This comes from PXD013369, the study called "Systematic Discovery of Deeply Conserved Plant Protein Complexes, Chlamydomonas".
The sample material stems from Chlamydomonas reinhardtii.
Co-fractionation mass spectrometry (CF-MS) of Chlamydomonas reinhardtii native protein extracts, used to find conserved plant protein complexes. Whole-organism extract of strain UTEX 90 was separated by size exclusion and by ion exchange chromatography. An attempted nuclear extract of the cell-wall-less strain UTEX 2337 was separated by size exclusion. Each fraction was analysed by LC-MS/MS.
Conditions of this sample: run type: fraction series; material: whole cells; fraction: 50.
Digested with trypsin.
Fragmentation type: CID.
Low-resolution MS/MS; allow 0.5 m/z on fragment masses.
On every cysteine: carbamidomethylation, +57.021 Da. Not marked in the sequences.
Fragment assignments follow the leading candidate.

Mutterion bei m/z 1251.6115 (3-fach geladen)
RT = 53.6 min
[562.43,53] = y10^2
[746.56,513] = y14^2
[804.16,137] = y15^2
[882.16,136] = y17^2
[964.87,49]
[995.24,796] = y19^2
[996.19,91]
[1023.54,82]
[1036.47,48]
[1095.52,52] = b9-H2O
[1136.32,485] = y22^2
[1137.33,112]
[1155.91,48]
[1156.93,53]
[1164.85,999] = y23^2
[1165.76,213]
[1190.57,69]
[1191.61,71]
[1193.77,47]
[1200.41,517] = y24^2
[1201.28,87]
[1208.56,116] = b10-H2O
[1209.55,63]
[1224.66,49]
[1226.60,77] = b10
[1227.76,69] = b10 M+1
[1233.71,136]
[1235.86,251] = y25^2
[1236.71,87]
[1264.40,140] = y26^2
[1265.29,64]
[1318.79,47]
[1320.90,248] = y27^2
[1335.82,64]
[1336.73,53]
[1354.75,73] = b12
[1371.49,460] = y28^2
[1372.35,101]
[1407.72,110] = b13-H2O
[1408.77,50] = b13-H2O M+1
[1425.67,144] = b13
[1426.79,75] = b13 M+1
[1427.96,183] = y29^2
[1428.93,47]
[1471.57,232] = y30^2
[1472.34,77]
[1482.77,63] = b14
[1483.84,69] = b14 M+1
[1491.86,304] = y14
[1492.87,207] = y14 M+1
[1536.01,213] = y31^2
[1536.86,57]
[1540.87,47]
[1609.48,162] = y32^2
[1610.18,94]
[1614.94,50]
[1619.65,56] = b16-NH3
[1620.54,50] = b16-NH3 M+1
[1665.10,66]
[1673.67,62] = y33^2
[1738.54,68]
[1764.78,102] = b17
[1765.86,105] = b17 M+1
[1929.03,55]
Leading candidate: MM(+15.99)EQFESLTLGAAGPGQPEGVDPASLPRPVGEALER
Confidence: leaning, 70%
Could also be: M(+15.99)MEQFESLTLGAAGPGQPEGVDPASLPRPVGEALER - doubtful, 25%
These differ only in where the modification sits.
Protein match: COP-II coat subunit (CHLRE_02g091150v5, A0A2K3E191); Observed mass: 3751.813 Da